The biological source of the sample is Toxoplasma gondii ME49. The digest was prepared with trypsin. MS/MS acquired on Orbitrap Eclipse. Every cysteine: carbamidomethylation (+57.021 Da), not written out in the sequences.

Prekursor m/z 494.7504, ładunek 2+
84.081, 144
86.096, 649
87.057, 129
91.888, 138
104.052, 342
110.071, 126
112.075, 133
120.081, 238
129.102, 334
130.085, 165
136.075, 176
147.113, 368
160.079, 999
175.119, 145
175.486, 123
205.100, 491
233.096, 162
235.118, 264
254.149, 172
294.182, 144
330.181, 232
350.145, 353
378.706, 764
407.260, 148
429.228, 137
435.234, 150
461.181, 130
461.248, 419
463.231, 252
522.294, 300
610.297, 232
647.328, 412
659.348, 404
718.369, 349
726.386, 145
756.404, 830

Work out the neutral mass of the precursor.
987.486 Da, found by subtracting 1.00728 from the m/z and multiplying the difference by 2.

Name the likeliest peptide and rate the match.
{"MTPHDIFK": "99%"}

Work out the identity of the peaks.
84.081 (Imm-K-NH3); 86.096 (Imm-L/I); 104.052 (Imm-M); 110.071 (Imm-H); 120.081 (Imm-F); 129.102 (y1-H2O); 130.085 (y1-NH3); 147.113 (y1); 205.100 (a2); 233.096 (b2); 235.118 (internal PH); 294.182 (y2); 330.181 (y5++); 350.145 (internal PHD); 378.706 (y6++); 407.260 (y3); 429.228 (y7++); 463.231 (internal PHDI); 522.294 (y4); 610.297 (internal PHDIF); 659.348 (y5); 756.404 (y6)

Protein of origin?
Uncharacterized protein (TGME49_217510, S8G8Y2), residues 332 to 339.

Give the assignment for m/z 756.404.
m/z 756.404 is y6: the last 6 residues (PHDIFK), charge 1+.

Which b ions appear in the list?
b2.